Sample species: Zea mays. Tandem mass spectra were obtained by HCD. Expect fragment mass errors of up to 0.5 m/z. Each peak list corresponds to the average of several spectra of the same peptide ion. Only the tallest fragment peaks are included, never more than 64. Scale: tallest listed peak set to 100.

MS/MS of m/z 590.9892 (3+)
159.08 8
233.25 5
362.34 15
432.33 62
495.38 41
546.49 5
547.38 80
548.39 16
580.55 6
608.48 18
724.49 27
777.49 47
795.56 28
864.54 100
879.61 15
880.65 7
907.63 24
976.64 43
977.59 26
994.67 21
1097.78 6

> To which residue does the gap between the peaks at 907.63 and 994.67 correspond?
Delta = 87.04; match: serine (S) (residue mass 87.03).

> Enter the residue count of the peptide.
Length: 17 residues.

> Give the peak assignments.
ion	m/z
y4	432.33
y5 +D	547.38
y7 +MV	777.49
y8 +S	864.54
b5	495.38
b6 +I	608.48
b7(2+) +D	362.34
b9 +AL	907.63
b10 +S	994.67
b10-18	976.64
a6	580.55
a9	879.61
a11	1097.78
y5+i	548.39

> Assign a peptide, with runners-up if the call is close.
1) ARPAVIDALSMVDLSGR	0.99